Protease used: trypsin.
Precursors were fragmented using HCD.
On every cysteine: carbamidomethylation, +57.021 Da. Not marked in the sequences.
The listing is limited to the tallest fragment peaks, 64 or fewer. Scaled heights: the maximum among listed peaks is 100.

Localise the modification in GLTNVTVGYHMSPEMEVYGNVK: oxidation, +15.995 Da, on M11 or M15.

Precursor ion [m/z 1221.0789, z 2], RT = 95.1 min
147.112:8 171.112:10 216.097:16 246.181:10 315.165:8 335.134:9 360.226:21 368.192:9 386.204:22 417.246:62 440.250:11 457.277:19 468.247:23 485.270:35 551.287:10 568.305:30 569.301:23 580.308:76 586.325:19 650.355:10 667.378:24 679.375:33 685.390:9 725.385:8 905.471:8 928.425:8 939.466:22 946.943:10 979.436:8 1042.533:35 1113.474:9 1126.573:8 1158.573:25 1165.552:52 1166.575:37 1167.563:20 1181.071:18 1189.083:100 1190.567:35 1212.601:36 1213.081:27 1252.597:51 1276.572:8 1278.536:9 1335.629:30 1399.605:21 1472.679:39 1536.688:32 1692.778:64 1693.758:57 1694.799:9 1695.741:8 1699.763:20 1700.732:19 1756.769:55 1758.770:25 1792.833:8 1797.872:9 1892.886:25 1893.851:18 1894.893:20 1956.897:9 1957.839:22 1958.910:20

M11 fits y8 at 939.466, y10 at 1165.552 and y11 at 1252.597; the alternative, M15, fails to. Modified at M11: GLTNVTVGYHM(ox)SPEMEVYGNVK.

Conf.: 0.99
Fragment assignments:
precursor-CH4SO++: 1189.083
y5: 580.308
y15-CH4SO: 1692.778
y4: 417.246
y15: 1756.769
y10: 1165.552
y11: 1252.597
y13-CH4SO: 1472.679
b12-CH4SO: 1212.601
b5: 485.270
b10: 1042.533
y6: 679.375
y13: 1536.688
b6-H2O: 568.305
y12-CH4SO: 1335.629
y17-CH4SO: 1892.886
b7-H2O: 667.378
b5-NH3: 468.247
b6-NH3: 569.301
y8: 939.466
b4: 386.204
y12: 1399.605
y3: 360.226
y14: 1699.763
b6: 586.325
a5: 457.277
internal TN: 216.097
y2: 246.181
b2: 171.112
b7: 685.390
b4-H2O: 368.192
y17: 1956.897
internal YGN: 335.134
y16++: 928.425
y1: 147.112
b9: 905.471
internal TNV: 315.165
b8-NH3: 725.385